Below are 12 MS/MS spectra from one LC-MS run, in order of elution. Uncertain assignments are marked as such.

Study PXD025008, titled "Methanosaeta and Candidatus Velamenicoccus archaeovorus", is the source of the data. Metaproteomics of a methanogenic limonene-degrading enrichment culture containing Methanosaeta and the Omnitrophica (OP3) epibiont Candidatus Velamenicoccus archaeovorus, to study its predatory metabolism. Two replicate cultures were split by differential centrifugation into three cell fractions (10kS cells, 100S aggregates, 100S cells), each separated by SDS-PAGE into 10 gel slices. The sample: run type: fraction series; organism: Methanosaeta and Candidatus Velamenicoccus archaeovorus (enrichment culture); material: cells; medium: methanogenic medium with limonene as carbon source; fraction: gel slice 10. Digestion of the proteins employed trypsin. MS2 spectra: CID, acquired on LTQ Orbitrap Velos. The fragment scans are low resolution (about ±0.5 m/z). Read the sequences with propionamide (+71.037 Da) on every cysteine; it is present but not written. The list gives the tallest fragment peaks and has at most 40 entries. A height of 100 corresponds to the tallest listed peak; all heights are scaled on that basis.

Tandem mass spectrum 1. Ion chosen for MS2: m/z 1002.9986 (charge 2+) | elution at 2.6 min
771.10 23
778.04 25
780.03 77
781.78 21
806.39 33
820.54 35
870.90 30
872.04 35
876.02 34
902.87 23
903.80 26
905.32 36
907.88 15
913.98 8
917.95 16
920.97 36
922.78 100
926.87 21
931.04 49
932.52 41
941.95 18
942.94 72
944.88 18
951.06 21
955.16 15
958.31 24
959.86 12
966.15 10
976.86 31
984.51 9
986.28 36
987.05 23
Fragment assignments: none
Possible sequences: unidentified

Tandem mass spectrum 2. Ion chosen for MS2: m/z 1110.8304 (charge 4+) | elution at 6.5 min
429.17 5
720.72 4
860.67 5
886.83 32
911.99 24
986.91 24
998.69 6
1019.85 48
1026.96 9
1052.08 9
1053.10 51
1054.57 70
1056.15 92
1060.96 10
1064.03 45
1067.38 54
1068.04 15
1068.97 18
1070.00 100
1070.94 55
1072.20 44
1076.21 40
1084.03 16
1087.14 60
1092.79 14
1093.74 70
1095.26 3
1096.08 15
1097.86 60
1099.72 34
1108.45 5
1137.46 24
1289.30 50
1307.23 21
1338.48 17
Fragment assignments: none
Possible sequences: unidentified

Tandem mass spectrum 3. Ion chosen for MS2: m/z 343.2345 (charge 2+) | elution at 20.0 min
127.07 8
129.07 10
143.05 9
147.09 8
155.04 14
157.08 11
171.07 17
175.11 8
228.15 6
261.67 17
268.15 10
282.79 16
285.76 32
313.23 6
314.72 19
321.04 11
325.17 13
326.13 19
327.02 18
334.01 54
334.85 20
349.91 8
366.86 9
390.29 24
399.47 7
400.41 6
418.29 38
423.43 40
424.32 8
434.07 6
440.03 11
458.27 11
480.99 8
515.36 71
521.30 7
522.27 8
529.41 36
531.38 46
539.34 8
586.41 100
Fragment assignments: 147.09 is y1 +K; 458.27 is y4 +LVV; 529.41 is y5 +A; 586.41 is y6 +G; 157.08 is b2 +VG; 539.34 is b6; 521.30 is b6-H2O; 313.23 is a4; 129.07 is a2 or y1-H2O; 334.01 is parent-H2O^2+
Possible sequences:
1) VGALVVK (very likely)

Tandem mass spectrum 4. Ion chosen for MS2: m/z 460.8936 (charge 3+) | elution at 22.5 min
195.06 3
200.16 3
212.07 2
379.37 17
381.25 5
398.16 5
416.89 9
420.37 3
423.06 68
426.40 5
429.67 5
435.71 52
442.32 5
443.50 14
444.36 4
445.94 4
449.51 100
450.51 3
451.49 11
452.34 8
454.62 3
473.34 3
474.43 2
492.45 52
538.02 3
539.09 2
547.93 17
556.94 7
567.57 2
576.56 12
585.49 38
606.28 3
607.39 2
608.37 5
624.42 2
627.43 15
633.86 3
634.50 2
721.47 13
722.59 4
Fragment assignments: 473.34 is y4; 379.37 is y6^2+ +FH; 443.50 is y7^2+ +E; 492.45 is y8^2+ +P; 556.94 is y9^2+ +E; 585.49 is y10^2+ +G; 633.86 is y11^2+ +P; 423.06 is y11^3+; 212.07 is b2 +NP; 398.16 is b4 +GE; 624.42 is b6 +PE; 547.93 is y9-H2O^2+; 576.56 is y10-H2O^2+; 195.06 is b2-NH3; 606.28 is b6-H2O
Possible sequences:
1) NPGEPEFHQAVR (very likely)

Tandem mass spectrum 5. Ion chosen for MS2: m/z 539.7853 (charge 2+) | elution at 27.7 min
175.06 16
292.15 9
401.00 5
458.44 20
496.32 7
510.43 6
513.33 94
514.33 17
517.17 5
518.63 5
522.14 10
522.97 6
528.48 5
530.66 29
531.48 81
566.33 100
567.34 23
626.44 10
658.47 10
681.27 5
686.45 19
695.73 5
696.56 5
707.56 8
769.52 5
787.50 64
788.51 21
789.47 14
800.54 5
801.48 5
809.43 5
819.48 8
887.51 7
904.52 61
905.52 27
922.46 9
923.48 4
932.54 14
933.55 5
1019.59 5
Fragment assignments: 175.06 is y1 +R; 566.33 is y4 +LYD; 681.27 is y5 +D; 809.43 is y6 +Q; 922.46 is y7 +I; 513.33 is b4; 626.44 is b5 +L; 789.47 is b6 +Y; 904.52 is b7 +D; 496.32 is b4-NH3; 887.51 is b7-NH3; 530.66 is parent-H2O^2+; 514.33 is b4 13C; 567.34 is y4 13C; 923.48 is y7 13C
Possible sequences:
1) RIQDLYDR (near certain)

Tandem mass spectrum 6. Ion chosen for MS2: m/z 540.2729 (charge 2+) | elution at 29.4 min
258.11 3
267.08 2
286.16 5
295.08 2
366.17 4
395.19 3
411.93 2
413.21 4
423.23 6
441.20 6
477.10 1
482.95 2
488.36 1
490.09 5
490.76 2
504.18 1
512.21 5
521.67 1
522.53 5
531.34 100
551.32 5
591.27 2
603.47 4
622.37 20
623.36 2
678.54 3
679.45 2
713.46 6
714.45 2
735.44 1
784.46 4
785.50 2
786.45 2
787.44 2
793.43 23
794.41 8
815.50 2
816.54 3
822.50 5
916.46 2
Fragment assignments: 423.23 is y3 +FEK; 551.32 is y4 +Q; 622.37 is y5 +A; 822.50 is y7 +SI; 258.11 is b2 +QE; 441.20 is b4-NH3; 512.21 is b5-NH3; 787.44 is b7-NH3; 916.46 is b8-NH3; 531.34 is parent-H2O^2+; 623.36 is y5 13C
Possible sequences:
1) QESIAQFEK (very likely)

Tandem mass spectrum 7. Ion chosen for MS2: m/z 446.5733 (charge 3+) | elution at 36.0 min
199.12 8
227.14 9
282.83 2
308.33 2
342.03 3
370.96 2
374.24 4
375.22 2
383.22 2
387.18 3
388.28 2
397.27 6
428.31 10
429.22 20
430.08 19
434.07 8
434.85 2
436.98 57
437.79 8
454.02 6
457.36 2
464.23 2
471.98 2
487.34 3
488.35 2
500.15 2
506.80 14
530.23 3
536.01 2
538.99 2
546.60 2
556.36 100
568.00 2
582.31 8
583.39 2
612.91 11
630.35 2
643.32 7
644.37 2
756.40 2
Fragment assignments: 342.03 is y5^2+; 506.80 is y8^2+ +VDD; 556.36 is y9^2+ +V; 612.91 is y10^2+ +L; 227.14 is b2 +IL; 582.31 is b10^2+; 199.12 is a2; 397.27 is a4
Possible sequences:
1) ILVVDDEEHIR (very likely)

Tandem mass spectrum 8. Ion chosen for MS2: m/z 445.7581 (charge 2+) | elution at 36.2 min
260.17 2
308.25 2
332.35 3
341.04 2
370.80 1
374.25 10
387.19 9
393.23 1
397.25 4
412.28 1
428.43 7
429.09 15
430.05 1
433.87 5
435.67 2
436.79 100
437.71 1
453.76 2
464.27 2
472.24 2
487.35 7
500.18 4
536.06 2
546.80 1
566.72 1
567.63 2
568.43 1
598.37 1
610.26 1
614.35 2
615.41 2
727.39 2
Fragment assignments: 260.17 is y2 +IK; 374.25 is y3 +N; 487.35 is y4 +I; 615.41 is y5 +Q; 387.19 is b3-NH3; 500.18 is b4-NH3; 436.79 is parent-H2O^2+
Possible sequences:
1) QFQINIK (very likely)

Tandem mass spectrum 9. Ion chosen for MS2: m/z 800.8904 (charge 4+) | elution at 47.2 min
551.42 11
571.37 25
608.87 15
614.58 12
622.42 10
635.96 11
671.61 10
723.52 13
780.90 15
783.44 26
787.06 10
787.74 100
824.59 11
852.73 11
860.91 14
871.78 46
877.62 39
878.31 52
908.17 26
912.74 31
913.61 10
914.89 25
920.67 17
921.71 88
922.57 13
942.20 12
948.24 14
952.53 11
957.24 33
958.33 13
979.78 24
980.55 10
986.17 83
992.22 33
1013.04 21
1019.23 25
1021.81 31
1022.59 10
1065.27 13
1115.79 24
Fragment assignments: 551.42 is y5; 622.42 is y6 +A; 723.52 is y7 +T; 921.71 is y18^2+; 957.24 is y19^2+ +A; 1021.81 is y20^2+ +E; 1065.27 is y21^2+ +S; 1115.79 is y22^2+ +T; 877.62 is y26^3+; 992.22 is y29^3+ +TLE; 571.37 is b5; 824.59 is b8 +GPV
Possible sequences:
1) VQTLEGPVM(ox)TSEAPVSFEKESSGATAATMTK (very likely)

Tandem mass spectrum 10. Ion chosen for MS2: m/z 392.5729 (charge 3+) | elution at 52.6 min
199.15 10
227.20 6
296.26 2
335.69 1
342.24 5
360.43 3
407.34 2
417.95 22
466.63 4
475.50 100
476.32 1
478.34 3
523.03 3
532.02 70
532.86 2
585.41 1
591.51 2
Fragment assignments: none
Possible sequences: unidentified

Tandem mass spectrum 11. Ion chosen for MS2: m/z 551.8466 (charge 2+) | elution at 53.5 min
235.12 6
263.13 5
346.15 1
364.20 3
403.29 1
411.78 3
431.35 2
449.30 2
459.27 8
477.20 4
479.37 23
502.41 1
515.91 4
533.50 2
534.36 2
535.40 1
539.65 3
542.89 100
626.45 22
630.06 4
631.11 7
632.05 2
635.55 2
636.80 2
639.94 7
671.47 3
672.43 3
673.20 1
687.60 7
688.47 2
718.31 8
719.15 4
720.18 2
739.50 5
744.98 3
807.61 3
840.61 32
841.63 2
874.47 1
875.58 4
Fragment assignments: 626.45 is y6; 739.50 is y7 +I; 840.61 is y8 +T; 263.13 is b2 +VY; 364.20 is b3 +T; 477.20 is b4 +I; 346.15 is b3-H2O; 459.27 is b4-H2O; 235.12 is a2; 449.30 is a4; 542.89 is parent-H2O^2+; 841.63 is y8 13C
Possible sequences:
1) VYTIPLGIVK (very likely)

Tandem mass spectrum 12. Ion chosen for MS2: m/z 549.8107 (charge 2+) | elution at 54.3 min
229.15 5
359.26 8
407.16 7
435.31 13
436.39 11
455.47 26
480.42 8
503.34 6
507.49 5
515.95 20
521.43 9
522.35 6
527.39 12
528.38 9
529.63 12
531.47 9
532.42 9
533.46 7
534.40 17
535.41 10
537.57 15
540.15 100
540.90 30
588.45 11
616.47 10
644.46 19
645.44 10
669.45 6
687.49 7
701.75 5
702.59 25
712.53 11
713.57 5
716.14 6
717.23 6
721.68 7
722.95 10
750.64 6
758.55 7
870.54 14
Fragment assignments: none
Possible sequences: no reliable match